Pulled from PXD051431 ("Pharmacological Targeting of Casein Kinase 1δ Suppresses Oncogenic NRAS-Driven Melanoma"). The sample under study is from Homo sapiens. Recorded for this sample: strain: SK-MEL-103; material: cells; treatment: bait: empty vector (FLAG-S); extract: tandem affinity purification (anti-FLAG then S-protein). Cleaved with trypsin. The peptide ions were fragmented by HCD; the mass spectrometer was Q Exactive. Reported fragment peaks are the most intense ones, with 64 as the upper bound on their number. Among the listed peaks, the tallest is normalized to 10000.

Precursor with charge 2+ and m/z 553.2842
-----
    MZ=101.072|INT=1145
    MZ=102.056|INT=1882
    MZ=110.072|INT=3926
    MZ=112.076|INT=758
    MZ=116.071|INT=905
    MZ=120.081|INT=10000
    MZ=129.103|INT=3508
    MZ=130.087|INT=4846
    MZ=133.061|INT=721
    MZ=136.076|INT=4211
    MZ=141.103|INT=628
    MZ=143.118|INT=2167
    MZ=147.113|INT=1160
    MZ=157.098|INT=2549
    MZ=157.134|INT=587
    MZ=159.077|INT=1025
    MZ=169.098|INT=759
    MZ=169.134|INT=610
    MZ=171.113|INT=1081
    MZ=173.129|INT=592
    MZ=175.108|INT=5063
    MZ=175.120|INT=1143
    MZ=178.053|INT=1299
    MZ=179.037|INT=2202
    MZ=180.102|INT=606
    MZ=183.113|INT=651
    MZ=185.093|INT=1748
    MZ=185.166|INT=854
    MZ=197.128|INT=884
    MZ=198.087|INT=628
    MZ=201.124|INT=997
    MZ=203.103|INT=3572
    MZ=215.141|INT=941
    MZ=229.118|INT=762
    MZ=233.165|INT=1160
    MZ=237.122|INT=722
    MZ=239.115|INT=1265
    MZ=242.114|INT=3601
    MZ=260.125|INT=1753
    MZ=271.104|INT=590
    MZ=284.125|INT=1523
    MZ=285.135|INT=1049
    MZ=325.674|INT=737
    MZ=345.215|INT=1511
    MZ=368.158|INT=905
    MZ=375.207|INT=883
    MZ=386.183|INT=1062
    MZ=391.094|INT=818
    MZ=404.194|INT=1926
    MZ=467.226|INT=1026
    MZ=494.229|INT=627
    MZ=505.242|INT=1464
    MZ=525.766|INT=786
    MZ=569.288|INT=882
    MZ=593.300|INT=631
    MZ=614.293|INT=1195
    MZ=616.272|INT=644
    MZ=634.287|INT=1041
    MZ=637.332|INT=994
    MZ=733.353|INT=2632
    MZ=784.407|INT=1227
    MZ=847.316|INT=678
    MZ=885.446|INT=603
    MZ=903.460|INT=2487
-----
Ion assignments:
404.194: y3 +HFT
505.242: y4 +T
634.287: y5 +E
733.353: y6 +V
903.460: y8 +GI
203.103: b2 +TT
260.125: b3 +G
102.056: y1-H2O
386.183: y3-H2O
616.272: y5-H2O
885.446: y8-H2O
185.093: b2-H2O
242.114: b3-H2O
175.108: a2
143.118: internal-GI-CO
159.077: internal-TG
171.113: internal-GI
201.124: internal-VE-CO
229.118: internal-VE
239.115: internal-TH
285.135: internal-HF
368.158: internal-ETH
467.226: internal-VETH
110.072: imm H
120.081: imm F
Hits: {"TTGIVETHFT": "99%"}
Theoretical neutral mass: 1104.5451 Da
Bonds covered: 6 of 9
Measured neutral mass: 1104.554 Da
Residues the ladder does not order: H8-T10